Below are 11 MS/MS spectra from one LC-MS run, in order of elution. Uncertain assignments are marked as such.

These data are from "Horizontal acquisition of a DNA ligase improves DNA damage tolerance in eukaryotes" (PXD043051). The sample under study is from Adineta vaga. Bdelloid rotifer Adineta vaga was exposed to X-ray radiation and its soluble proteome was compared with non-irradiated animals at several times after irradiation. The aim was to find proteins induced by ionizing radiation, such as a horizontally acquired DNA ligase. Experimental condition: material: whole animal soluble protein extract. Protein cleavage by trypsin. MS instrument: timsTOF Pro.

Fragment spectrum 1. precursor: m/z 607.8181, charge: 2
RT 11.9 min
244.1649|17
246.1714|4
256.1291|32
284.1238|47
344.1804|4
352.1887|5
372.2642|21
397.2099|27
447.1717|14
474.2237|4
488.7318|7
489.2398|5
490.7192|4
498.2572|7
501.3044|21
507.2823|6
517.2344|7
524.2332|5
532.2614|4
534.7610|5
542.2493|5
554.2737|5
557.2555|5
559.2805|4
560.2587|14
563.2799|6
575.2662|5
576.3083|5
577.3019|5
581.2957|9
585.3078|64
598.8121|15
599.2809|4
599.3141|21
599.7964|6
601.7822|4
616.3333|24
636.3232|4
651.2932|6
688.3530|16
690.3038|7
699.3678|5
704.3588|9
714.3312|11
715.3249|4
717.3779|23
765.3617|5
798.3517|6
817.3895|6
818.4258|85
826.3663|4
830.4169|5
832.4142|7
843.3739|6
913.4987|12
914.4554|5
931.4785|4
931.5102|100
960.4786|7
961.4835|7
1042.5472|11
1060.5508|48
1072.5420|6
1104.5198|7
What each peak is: y2 = 244.1649; y3 = 372.2642; y4 = 501.3044; y5 = 616.3333; y6 = 717.3779; y7 = 818.4258; y8 = 931.5102; y9 = 1060.5508; b2 = 284.1238; b3 = 397.2099; b4 = 498.2572; b6 = 714.3312; b7 = 843.3739; b9(2+) = 534.7610; y6-H2O = 699.3678; y8-H2O = 913.4987; y9-H2O = 1042.5472; b5-H2O = 581.2957; a2 = 256.1291; precursor-H2O(2+) = 598.8121; internal-ELT = 344.1804; internal-TTDE = 447.1717; internal-TDEK = 474.2237; precursor-H2O(2+) 13C = 599.3141
Rank 1: [Carbamidomethyl]-PELTTDEKPK
ID confidence: tentative
Not ruled out: none

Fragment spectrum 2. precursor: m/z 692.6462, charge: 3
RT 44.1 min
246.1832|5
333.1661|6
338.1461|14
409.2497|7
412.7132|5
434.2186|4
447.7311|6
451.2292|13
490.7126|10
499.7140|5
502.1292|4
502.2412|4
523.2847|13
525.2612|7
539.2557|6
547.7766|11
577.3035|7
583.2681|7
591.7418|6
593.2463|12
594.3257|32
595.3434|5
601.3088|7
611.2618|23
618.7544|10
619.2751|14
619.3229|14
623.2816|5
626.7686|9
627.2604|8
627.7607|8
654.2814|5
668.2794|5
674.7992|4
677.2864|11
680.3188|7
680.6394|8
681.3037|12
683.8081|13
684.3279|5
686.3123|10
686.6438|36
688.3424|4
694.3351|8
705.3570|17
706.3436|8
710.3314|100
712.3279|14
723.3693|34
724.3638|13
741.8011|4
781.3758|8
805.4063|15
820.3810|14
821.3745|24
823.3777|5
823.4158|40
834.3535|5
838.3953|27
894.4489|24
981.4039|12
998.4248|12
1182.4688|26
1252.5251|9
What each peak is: y2 = 246.1832; y3 = 409.2497; y4 = 523.2847; y5 = 594.3257; y6 = 723.3693; y7 = 838.3953; y8 = 998.4248; y8(2+) = 499.7140; y10 = 1182.4688; y10(2+) = 591.7418; y11(2+) = 627.2604; y12(2+) = 683.8081; b3 = 338.1461; b4 = 451.2292; b5 = 611.2618; b6 = 710.3314; b7 = 823.4158; b8 = 894.4489; b8(2+) = 447.7311; b12(2+) = 677.2864; b13(2+) = 741.8011; b15(2+) = 834.3535; y5-NH3 = 577.3035; y6-H2O = 705.3570; y6-NH3 = 706.3436; y7-H2O = 820.3810; y7-NH3 = 821.3745; y8-NH3 = 981.4039; y8-H2O(2+) = 490.7126; y11-NH3(2+) = 618.7544; y12-H2O(2+) = 674.7992; b5-H2O = 593.2463; b7-H2O = 805.4063; b12-H2O(2+) = 668.2794; a5 = 583.2681; precursor-H2O(3+) = 686.6438; y11(2+) 13C = 627.7607
Rank 1: EAHLC[Carbamidomethyl]VLASN[Ammonia-loss]C[Carbamidomethyl]DEANYVK
ID confidence: fair
Not ruled out: none

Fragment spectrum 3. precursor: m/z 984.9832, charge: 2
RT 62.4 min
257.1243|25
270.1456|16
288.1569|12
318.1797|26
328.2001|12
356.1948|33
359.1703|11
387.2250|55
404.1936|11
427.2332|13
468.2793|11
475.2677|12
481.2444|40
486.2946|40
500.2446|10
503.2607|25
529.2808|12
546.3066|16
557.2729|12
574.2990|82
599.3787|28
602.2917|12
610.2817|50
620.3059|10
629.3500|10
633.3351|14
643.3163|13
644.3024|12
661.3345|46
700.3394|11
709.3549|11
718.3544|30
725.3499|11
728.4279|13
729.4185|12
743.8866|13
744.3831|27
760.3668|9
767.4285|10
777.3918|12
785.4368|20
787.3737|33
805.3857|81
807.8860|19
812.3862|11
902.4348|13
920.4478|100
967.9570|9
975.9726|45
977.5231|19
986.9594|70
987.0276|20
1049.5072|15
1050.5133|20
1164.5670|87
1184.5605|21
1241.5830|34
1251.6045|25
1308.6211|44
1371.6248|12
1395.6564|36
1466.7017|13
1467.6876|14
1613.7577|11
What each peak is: none made
Rank 1: none found

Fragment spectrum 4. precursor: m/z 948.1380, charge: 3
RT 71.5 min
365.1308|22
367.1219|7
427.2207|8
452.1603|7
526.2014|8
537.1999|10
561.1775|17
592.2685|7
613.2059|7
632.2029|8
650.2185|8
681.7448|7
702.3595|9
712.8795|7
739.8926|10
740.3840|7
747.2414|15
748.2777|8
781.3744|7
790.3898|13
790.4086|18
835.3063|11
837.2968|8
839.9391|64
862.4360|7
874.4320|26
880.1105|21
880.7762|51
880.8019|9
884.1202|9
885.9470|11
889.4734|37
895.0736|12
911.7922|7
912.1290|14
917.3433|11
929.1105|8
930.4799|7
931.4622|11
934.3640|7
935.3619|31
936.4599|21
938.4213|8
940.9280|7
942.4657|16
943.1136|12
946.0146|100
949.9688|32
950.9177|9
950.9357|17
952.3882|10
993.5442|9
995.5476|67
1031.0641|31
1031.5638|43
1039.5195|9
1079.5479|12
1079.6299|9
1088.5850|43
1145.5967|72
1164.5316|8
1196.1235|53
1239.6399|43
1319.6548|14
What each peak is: y10 = 1079.5479; y14(2+) = 790.4086; y15(2+) = 839.9391; y16(2+) = 889.4734; y17(2+) = 946.0146; y18(2+) = 995.5476; y19(2+) = 1031.0641; y21(2+) = 1145.5967; y22(2+) = 1196.1235; y23(2+) = 1239.6399; y24(2+) = 1319.6548; y24(3+) = 880.1105; b3 = 365.1308; b4 = 452.1603; b9 = 952.3882; b11 = 1164.5316; y12-H2O(2+) = 702.3595; b8-H2O = 835.3063; b9-H2O = 934.3640; precursor-NH3(3+) = 942.4657; y19(2+) 13C = 1031.5638
Rank 1: GFC[Carbamidomethyl]STGD[Carbamidomethyl]AVIVVTGWRPGYGTTNTLR
ID confidence: speculative
Not ruled out: none

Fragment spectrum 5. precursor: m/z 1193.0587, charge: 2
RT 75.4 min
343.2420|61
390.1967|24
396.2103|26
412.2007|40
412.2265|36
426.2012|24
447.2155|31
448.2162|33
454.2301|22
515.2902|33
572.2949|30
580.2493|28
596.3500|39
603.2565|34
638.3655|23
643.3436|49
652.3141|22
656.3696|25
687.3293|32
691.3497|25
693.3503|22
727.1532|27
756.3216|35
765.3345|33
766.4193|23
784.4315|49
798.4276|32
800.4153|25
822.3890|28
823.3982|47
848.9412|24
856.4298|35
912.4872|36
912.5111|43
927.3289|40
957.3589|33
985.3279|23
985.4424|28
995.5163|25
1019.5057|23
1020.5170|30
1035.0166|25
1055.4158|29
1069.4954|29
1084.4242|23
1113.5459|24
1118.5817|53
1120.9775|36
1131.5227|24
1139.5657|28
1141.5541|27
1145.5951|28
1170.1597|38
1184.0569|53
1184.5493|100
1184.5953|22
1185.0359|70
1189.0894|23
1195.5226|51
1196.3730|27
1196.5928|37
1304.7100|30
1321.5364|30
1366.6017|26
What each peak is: y5 = 572.2949; y6 = 643.3436; y10 = 1019.5057; y11 = 1118.5817; y16(2+) = 798.4276; y18(2+) = 912.4872; b8 = 927.3289; b13 = 1366.6017; precursor-H2O(2+) = 1184.0569; precursor-NH3(2+) = 1184.5493; internal-NDPV = 426.2012
Rank 1: C[Pyro-carbamidomethyl]SSEDLDHGVLAVGYGVANDPVK
ID confidence: speculative
Not ruled out: none

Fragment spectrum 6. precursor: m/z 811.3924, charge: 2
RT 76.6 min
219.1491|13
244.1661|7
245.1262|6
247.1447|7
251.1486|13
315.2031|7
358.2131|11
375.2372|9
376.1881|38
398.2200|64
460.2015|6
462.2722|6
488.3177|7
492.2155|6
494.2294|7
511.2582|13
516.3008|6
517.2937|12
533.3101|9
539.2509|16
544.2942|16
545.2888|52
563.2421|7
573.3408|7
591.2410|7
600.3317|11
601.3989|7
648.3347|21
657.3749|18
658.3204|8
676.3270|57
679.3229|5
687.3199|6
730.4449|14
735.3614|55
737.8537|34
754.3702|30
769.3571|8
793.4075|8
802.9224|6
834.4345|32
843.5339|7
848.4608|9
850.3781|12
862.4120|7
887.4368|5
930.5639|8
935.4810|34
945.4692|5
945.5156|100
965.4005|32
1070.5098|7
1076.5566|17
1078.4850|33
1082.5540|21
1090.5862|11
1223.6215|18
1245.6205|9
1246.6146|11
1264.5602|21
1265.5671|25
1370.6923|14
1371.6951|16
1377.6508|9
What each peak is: none made
Rank 1: unknown

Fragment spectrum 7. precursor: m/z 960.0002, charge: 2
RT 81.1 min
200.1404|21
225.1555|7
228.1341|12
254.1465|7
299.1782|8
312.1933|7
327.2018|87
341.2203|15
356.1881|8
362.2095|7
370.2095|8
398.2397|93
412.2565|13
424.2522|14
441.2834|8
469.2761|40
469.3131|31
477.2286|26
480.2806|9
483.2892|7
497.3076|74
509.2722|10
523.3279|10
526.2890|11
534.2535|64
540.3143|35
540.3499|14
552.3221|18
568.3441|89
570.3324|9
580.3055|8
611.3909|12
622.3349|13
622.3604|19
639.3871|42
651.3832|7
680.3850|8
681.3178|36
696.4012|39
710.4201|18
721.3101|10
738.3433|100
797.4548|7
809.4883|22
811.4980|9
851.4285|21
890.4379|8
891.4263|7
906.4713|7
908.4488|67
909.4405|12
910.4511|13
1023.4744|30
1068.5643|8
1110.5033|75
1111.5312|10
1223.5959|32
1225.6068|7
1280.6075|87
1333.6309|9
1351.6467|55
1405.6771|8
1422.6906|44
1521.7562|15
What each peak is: y3 = 362.2095; y4 = 477.2286; y5 = 534.2535; y6 = 681.3178; y7 = 738.3433; y8 = 851.4285; y9 = 908.4488; y10 = 1023.4744; y11 = 1110.5033; y12 = 1223.5959; y13 = 1280.6075; y14 = 1351.6467; y15 = 1422.6906; y16 = 1521.7562; b2 = 228.1341; b3 = 327.2018; b4 = 398.2397; b5 = 497.3076; b6 = 568.3441; b7 = 639.3871; b8 = 696.4012; b9 = 809.4883; b12 = 1068.5643; y7-NH3 = 721.3101; y9-H2O = 890.4379; y9-NH3 = 891.4263; y14-H2O = 1333.6309; y15-NH3 = 1405.6771; b5-NH3 = 480.2806; b7-NH3 = 622.3604; a2 = 200.1404; a5 = 469.3131; a6 = 540.3499; a7 = 611.3909; internal-VAVA = 341.2203
Rank 1: NIVAVAAGLSDGLGFGDNTK
ID confidence: fair
Not ruled out: none

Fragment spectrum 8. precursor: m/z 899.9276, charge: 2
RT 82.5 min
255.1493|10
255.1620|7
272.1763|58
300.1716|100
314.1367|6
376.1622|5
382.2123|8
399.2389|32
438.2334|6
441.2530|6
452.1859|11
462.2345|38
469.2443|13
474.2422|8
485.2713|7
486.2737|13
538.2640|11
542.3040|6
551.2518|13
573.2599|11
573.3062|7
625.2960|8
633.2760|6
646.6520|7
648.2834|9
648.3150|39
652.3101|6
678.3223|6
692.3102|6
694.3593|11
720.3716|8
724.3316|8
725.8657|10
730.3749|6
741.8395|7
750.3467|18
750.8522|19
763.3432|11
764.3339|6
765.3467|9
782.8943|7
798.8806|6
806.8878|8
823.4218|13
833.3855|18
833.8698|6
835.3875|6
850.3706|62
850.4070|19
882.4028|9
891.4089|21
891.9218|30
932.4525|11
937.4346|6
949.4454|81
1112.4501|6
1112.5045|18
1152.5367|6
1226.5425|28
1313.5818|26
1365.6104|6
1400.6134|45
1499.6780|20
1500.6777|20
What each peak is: y3 = 462.2345; y4 = 648.3150; y5 = 763.3432; y6 = 850.3706; y7 = 949.4454; y8 = 1112.5045; y9 = 1226.5425; y10 = 1313.5818; y11 = 1400.6134; y12 = 1499.6780; y12(2+) = 750.3467; y13(2+) = 806.8878; b2 = 300.1716; b3 = 399.2389; b4 = 486.2737; b5 = 573.3062; b7 = 850.4070; y10-H2O(2+) = 648.2834; y12-NH3(2+) = 741.8395; b7-NH3 = 833.3855; b8-NH3 = 932.4525; a2 = 272.1763; precursor-NH3(2+) = 891.4089; y12(2+) 13C = 750.8522; y12 13C = 1500.6777
Rank 1: WIVSSNYVSDWWEK
ID confidence: fair
Not ruled out: none

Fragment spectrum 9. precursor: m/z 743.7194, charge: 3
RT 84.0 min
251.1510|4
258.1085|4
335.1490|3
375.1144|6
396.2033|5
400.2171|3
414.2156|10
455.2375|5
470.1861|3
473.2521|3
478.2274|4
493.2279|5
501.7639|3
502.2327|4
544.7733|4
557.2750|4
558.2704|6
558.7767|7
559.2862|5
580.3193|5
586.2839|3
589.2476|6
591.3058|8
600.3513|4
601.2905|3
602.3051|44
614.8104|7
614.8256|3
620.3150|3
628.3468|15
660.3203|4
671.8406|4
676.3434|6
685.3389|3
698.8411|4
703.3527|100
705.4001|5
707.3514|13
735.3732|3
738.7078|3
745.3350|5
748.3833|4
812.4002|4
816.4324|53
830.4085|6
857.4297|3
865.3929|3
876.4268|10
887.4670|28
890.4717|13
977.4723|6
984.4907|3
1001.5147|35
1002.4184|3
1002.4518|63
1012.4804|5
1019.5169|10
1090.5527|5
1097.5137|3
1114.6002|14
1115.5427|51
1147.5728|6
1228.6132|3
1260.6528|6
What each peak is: none made
Rank 1: no peptide assigned

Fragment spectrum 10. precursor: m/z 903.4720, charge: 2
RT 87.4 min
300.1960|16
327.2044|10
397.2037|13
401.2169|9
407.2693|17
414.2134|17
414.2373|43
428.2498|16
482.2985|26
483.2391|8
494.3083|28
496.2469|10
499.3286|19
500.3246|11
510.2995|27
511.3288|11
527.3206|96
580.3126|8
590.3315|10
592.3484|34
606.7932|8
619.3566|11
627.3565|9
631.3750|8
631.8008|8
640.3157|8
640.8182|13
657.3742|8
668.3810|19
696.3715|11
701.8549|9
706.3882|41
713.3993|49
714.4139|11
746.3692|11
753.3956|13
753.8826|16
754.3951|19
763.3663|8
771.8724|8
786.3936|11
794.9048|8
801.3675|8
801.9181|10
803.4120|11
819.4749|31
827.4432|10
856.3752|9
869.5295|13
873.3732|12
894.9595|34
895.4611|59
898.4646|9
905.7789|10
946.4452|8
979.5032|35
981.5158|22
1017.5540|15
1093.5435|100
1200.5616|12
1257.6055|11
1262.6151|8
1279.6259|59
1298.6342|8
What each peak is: y3 = 407.2693; y5 = 592.3484; y6 = 706.3882; y7 = 819.4749; y8 = 979.5032; y9 = 1093.5435; y10 = 1279.6259; y10(2+) = 640.3157; b4 = 428.2498; b5 = 527.3206; b6 = 713.3993; b7 = 827.4432; y10-NH3 = 1262.6151; y10-NH3(2+) = 631.8008; b5-NH3 = 510.2995; b6-NH3 = 696.3715; precursor-NH3(2+) = 894.9595; internal-LVN = 327.2044; precursor-NH3(2+) 13C = 895.4611
Rank 1: TLVNVWNC[Carbamidomethyl]LNGQFIK
ID confidence: fair
Not ruled out: none

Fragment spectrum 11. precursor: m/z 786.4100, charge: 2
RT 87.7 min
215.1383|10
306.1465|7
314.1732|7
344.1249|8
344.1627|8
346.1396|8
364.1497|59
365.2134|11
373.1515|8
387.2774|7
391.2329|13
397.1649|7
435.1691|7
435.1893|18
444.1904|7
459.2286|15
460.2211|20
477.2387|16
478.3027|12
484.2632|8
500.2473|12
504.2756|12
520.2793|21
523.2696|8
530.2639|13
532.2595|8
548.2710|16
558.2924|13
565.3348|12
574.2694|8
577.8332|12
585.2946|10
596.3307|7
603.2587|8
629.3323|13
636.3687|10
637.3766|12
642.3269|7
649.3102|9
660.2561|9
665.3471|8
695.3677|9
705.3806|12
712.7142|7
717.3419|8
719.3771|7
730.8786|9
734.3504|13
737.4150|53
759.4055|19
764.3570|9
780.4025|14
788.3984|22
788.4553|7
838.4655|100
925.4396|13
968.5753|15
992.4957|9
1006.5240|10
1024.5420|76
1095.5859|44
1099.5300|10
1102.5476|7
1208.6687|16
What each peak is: none made
Rank 1: none found